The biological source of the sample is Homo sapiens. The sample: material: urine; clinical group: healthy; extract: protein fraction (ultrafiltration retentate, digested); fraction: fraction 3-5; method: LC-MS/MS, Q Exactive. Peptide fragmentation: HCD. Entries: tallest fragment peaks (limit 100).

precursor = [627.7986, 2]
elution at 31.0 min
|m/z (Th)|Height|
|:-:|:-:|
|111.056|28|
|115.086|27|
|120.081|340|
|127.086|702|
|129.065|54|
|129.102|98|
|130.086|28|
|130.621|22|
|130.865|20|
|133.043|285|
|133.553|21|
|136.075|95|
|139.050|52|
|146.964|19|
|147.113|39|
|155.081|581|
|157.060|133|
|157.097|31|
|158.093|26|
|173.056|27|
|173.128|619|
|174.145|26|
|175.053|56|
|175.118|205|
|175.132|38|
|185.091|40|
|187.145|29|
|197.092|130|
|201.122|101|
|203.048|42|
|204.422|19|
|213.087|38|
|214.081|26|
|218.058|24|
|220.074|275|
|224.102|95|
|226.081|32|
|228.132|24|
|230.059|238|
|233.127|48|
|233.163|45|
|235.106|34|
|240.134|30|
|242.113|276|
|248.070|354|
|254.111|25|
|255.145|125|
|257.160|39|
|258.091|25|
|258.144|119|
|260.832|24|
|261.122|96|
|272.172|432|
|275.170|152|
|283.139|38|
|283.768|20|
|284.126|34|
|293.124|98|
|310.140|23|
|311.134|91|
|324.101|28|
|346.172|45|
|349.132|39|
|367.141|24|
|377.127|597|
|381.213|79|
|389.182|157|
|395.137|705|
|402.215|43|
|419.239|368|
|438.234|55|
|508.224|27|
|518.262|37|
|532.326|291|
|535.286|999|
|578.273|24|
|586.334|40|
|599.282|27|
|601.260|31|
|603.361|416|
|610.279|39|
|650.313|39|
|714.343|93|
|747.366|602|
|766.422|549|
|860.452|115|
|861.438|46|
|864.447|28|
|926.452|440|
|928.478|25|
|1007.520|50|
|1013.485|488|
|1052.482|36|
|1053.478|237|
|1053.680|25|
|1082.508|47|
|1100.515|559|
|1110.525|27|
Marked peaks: 395.137 is int. C[Carbamidomethyl]YA | 127.086 is a2 | 155.081 is b2 | 1100.515 is y9 | 766.422 is y6 | 1013.485 is y8 | 926.452 is y7 | 272.172 is y2 | 603.361 is y5 | 419.239 is y3 | 248.070 is int. SC[Carbamidomethyl] | 120.081 is imm. F | 532.326 is y4 | 133.043 is imm. C(cam) | 242.113 is b3 | 220.074 is int. SC[Carbamidomethyl]-CO | 230.059 is int. SC[Carbamidomethyl]-H2O | 175.118 is y1 | 255.145 is y2-NH3 | 136.075 is imm. Y | 224.102 is b3-H2O | 311.134 is b4-H2O | 1082.508 is y9-H2O | 402.215 is y3-NH3 | 185.091 is int. PS | 586.334 is y5-NH3 | 235.106 is int. YA | 157.097 is int. PS-CO | 324.101 is int. C[Carbamidomethyl]Y | 599.282 is y10 2+ | 508.224 is int. C[Carbamidomethyl]YAL | 158.093 is y1-NH3
Ranked matches:
1. GPSSC[Carbamidomethyl]YALFPR (prob. 0.99)
Elemental formula: C56H83N15O16S | Monoisotopic mass: 1253.5863 Da | Share of listed intensity explained: 58% | Bond coverage: 10 of 10 | Order not shown by the fragments: none